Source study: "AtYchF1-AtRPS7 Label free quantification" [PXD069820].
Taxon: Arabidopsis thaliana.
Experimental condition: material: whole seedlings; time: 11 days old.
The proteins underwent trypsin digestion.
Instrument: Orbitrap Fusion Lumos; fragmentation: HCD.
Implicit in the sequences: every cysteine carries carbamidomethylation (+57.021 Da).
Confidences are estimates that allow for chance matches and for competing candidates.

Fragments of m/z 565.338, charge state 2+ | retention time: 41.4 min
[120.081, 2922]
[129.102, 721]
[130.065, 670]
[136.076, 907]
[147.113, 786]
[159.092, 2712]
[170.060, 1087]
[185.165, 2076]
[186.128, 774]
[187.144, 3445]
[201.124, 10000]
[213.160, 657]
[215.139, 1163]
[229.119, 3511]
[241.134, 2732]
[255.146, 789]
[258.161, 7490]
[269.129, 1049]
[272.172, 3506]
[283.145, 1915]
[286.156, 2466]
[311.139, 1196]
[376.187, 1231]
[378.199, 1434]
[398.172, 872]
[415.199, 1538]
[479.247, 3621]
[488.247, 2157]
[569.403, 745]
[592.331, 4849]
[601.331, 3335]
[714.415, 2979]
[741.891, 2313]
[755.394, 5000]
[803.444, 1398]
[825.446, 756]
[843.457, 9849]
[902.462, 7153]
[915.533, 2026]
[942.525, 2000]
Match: TITNMPILVK
Reliability: 45%
Precursor neutral mass: 1128.661 Da
Peak annotations: [(129.10, "y1-18"), (147.11, "y1"), (187.14, "a2"), (215.14, "b2"), (569.40, "y5"), (915.53, "y8")]